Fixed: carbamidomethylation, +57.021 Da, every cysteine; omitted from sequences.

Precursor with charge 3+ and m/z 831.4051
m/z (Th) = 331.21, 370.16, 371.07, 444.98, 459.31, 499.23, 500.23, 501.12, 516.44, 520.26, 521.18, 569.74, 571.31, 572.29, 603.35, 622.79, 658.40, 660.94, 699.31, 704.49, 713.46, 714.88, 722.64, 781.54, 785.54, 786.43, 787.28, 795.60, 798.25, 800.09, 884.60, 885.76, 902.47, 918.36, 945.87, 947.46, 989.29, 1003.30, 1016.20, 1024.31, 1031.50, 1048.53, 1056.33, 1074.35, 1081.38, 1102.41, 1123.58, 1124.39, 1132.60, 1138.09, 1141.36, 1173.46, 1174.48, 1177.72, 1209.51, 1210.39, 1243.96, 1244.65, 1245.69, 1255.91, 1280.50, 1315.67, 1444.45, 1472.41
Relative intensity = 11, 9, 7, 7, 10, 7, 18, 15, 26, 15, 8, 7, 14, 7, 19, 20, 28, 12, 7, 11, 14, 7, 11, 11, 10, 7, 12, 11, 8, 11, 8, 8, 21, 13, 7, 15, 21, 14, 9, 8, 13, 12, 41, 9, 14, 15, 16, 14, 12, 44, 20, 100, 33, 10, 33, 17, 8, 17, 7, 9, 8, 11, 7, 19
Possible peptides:
1) (ac)-VSDTSEQLTAVAAETNETSGQIAK, probability 0.85
Elemental formula: C102H170N28O44
Theoretical neutral mass: 2491.1926 Da
Share of listed intensity explained: 46%
Backbone bonds with an ion: 12 of 23
Protein match: Methyl-accepting chemotaxis protein McpC (mcpC, P54576)
Neutral mass: 2491.193 Da
Residues whose order the peaks leave open: V1-S2, D3-L8, T9-A12, N16-E17, A23-K24
Fragment annotation: 331.21 (y3), 459.31 (y4), 516.44 (y5), 603.35 (y6), 704.49 (y7), 947.46 (y9), 1048.53 (y10), 1177.72 (y11), 1132.60 (y22(2+)), 902.47 (b8), 1244.65 (b12), 622.79 (b12(2+)), 1315.67 (b13), 658.40 (b13(2+)), 989.29 (b19(2+)), 1081.38 (b21(2+)), 1138.09 (b22(2+)), 499.23 (y5-NH3), 1031.50 (y10-NH3), 1123.58 (y22-H2O(2+)), 1173.46 (b23(2+) or b11), 1245.69 (b12 iso1)

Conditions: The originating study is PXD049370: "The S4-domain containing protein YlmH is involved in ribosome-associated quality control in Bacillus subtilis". The sample material stems from Bacillus subtilis subsp. subtilis str. 168. Conditions of this sample: strain: 168; material: cells; medium: LB; extract: anti-FLAG affinity pull-down, in-gel tryptic digest. Digestion: trypsin. Measured on Q Exactive Plus. Fragment tolerance: 0.5 m/z.